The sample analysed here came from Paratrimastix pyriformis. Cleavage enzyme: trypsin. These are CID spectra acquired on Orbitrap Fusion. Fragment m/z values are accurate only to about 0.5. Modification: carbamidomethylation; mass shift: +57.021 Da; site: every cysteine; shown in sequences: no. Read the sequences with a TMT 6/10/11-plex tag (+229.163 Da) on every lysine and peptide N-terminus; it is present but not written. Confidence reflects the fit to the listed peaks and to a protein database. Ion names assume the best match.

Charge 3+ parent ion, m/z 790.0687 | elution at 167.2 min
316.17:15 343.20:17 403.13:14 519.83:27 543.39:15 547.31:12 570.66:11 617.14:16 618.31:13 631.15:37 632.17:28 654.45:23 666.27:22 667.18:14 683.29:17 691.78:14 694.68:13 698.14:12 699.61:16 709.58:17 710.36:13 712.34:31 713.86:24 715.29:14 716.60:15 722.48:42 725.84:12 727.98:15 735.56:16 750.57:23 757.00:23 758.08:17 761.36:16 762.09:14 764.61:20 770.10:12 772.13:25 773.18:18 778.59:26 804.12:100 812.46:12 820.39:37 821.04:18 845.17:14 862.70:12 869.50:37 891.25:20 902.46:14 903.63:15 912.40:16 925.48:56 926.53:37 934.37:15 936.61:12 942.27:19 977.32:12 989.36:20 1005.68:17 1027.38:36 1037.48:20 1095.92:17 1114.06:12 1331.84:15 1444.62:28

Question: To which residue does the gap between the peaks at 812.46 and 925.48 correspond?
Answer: The step is 113.02; leucine or isoleucine (L/I) has residue mass 113.08 and matches it.

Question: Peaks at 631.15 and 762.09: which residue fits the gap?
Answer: A difference of 130.94 is observed; it matches methionine (M), residue mass 131.04.

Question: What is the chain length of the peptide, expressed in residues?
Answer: Peptide length = 18 residues.

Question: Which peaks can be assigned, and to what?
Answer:
- y4, 631.15
- y5 +M, 762.09
- y7 +NL, 989.36
- y9²⁺ +ED, 617.14
- y11²⁺ +PL, 722.48
- b1 +L, 343.20
- b4 +PTI, 654.45
- b6 +SA, 812.46
- b7 +L, 925.48
- b13²⁺, 804.12
- b14²⁺ +M, 869.50
- b15²⁺ +E, 934.37
- b16²⁺ +W, 1027.38
- b17²⁺ +H, 1095.92
- y2 or y4²⁺, 316.17
- b7 M+1, 926.53

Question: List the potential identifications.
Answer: LPTISALPLEDNLMEWHC, 99%